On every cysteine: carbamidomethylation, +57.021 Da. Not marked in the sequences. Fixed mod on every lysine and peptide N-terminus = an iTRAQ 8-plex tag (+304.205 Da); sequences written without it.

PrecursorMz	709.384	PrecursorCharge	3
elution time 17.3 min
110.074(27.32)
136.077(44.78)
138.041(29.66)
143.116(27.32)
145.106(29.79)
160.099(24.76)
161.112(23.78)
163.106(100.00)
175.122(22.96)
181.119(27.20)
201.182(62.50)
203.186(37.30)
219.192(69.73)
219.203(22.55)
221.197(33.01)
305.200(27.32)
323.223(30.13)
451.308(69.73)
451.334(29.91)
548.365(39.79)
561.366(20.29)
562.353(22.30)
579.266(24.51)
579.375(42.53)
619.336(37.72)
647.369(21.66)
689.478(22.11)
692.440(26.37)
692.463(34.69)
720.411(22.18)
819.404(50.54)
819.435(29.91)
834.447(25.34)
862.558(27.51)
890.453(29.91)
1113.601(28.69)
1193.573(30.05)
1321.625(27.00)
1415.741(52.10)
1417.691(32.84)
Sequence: AENAEASDTAGLLQK
Assignment confidence: 99%
Modified residues: only the fixed ones; Formula: C76[13C]14H152N24[15N]2O32; Calculated mass: 2125.1476 Da; Cleavages seen: 8 of 14; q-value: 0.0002; From protein: RanBD1 domain-containing protein (Ahy_B05g073779, A0A444YWY8); Protein positions: 115-129; Taxon: Arachis hypogaea; Stretches of unproven order: A1-N3, A4-E5, S7-T9, Q14-K15
Marked peaks: 561.366 = y2-H2O | 562.353 = y2-NH3 | 579.375 = y2 | 619.336 = b3 | 692.463 = y3 | 819.404 = b5 | 862.558 = y5 | 890.453 = b6 | 1193.573 = b9 | 1321.625 = b11 | 1417.691 = b12-NH3

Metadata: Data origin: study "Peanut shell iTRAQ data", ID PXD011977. The sample derives from Arachis hypogaea. Conditions of this sample: run type: fraction series; material: shell; extract: high-pH reversed-phase peptide fraction; itraq channels: mixed treatment conditions. Peptides were generated by digestion with trypsin. The instrument in this experiment was TripleTOF 5600.